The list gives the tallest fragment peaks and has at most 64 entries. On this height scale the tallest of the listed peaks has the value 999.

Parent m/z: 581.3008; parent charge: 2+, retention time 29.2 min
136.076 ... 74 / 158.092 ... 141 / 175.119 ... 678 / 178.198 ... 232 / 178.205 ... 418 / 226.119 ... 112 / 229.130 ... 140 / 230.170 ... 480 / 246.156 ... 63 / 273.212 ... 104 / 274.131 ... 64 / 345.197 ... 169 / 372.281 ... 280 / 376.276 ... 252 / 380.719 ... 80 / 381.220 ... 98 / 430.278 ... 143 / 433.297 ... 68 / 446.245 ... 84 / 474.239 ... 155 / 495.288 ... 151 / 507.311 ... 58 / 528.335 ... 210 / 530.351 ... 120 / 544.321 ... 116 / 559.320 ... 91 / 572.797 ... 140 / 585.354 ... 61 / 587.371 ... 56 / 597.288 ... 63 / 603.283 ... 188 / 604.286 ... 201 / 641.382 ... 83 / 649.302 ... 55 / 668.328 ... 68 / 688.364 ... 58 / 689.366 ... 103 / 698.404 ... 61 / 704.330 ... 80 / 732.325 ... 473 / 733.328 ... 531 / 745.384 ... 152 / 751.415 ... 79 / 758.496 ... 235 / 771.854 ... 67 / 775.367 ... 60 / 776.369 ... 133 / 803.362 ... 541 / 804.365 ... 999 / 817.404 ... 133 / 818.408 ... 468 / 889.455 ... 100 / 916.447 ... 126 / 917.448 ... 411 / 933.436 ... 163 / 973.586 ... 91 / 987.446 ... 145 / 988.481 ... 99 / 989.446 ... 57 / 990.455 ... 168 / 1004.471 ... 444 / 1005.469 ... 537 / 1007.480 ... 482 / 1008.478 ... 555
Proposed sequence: [+229.1629]-DEEEALAR 0.99
Modifications: a TMT 6/10/11-plex tag on the N-terminus | Chemical formula: C45[13C]4H81N12[15N]O19 | Theoretical neutral mass: 1160.5876 Da | Error: -0.5 ppm | Share of listed intensity explained: 29% | Backbone bonds with an ion: 7 of 7 | Protein match: CWF19-like protein 1 (Cwf19l1, Q8CI33) | Protein's organism: Mus musculus
Fragment ions:
158.092  y1-NH3
175.119  y1
229.130  y2-NH3
230.170  whole tag
246.156  y2
345.197  b1
430.278  y4
446.245  a2
474.239  b2
559.320  y5
603.283  b3
688.364  y6
704.330  a4
732.325  b4
775.367  a5
803.362  b5
817.404  y7
916.447  b6

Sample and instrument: The sample was taken from Mus musculus. Conditions of this sample: run type: fraction series; material: liver; genotype: Hlcs floxed; time: 24 h fasted; tmt mix: eGFP-injected control and iCre-injected Hlcs liver knockout; fraction: 7. For digestion, trypsin was used. The fragmentation method was HCD, and the measurements were made on Orbitrap Fusion Lumos.